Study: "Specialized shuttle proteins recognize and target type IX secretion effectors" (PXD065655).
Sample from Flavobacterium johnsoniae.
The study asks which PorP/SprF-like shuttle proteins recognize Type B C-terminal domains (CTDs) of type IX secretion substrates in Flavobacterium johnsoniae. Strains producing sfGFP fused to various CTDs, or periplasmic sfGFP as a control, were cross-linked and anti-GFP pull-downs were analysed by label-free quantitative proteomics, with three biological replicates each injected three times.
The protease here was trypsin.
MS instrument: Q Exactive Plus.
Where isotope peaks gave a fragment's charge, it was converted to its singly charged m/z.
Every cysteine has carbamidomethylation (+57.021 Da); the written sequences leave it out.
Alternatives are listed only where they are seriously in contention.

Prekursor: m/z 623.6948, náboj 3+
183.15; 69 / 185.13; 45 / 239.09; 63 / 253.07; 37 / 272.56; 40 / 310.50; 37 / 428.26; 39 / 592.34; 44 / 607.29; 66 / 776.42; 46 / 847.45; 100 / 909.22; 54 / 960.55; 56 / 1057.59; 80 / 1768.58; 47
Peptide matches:
1. IAALTAISAPIANAETLTK (confidence 0.90)
Modifications: none | Calculated monoisotopic mass: 1868.0619 Da | Mass error: +0.4 ppm | Matched intensity: 33% | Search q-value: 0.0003 | Protein match: Elongation factor Ts (tsf, A5FJI4) | Position in protein: 158-176 | Protein's organism: Flavobacterium johnsoniae | Measured neutral mass: 1868.063 Da | Residues the ladder does not order: I1-A2, A3-A9, P10-I11, N13-K19
Assigned peaks:
  185.13 b2
  776.42 y7
  847.45 y8
  1057.59 y10